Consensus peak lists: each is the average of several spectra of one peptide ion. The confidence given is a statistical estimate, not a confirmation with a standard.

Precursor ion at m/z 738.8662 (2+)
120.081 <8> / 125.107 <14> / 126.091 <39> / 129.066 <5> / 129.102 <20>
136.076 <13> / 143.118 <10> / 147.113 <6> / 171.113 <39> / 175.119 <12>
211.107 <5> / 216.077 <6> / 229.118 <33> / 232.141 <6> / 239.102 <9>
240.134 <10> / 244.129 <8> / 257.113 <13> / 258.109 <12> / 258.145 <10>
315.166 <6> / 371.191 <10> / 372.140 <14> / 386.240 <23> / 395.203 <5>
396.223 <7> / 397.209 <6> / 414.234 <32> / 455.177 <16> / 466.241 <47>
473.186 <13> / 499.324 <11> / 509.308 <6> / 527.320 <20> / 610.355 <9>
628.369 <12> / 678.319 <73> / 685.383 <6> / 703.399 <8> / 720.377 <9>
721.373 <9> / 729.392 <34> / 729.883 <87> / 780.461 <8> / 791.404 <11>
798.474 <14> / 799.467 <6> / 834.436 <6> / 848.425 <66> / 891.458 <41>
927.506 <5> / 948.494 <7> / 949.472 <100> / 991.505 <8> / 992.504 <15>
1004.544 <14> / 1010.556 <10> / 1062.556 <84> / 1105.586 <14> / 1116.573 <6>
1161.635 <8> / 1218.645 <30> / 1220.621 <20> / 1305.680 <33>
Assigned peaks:
y1 +K: 147.113
y6: 703.399
y7 +M: 834.436
y8 +G: 891.458
y9 +L: 1004.544
y10 +T: 1105.586
y11 +D: 1220.621
b2 +[Acetyl]-DV: 257.113
b3 +D: 372.140
b4 +T: 473.186
y1-H2O: 129.102
y3-H2O: 386.240
y4-H2O: 499.324
y6-H2O: 685.383
b2-H2O: 239.102
b4-H2O: 455.177
a2: 229.118
Peptide: [Acetyl]-DVDTLGMADIEKK
Estimated probability: 0.99
Calculated monoisotopic mass: 1475.7178 Da
Source protein: Dihydrolipoyllysine-residue succinyltransferase component of 2-oxoglutarate dehydrogenase complex (sucB, P0AFG6)
Protein positions: 286-298

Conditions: The sample analysed here came from Escherichia coli. Tandem mass spectra were obtained by HCD.